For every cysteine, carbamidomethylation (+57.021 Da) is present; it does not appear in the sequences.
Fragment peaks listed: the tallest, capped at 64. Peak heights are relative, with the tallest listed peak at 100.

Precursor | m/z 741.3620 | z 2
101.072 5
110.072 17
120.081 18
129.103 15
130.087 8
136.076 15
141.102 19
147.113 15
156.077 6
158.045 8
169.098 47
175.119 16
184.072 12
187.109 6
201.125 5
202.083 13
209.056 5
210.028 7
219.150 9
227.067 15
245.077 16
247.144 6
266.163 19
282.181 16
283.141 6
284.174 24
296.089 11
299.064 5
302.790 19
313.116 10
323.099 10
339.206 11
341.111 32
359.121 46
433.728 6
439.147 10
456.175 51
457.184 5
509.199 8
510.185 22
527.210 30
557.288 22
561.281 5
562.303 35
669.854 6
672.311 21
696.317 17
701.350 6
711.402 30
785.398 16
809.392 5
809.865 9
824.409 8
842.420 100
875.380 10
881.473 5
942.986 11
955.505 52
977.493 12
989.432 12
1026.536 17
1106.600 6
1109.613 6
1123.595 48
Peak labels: y1 +K 147.113; y2 +H 284.174; y4 +CL 557.288; y5 +D 672.311; y6 +I 785.398; y7 +G 842.420; y8 +L 955.505; y9 +A 1026.536; y10 +P 1123.595; y10++ 562.303; b1 +[Formyl]-E 158.045; b2 +S 245.077; b3 +N 359.121; b4 +P 456.175; b5 +A 527.210; y1-H2O 129.103; y1-NH3 130.087; y2-H2O 266.163; y7-H2O 824.409; b2-H2O 227.067; b3-H2O 341.111; b4-NH3 439.147; b5-H2O 509.199; b5-NH3 510.185; int. PA-CO 141.102; int. PA 169.098; int. SN-H2O 184.072; int. SN 202.083; int. PAL 282.181; int. NPA 283.141; int. PALG 339.206; immonium H 110.072
Suggested sequence: [Formyl]-ESNPALGIDCLHK (0.90)
PTMs: formylation on the N-terminus
Molecular formula: C62H100N18O22S
Theoretical neutral mass: 1480.6980 Da
Precursor mass error: +7.7 ppm
Share of listed intensity explained: 72%
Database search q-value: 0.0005
Residues the ladder does not order: C10-L11

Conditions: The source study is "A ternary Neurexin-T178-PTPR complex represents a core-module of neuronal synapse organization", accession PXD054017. Organisms in this study: Mus musculus and Rattus norvegicus. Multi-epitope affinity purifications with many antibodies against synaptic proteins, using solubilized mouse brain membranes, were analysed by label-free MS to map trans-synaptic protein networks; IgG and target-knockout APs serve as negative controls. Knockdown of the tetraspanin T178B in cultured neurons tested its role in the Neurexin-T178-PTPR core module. Proteins were proteolysed with trypsin. The spectra were recorded with HCD fragmentation.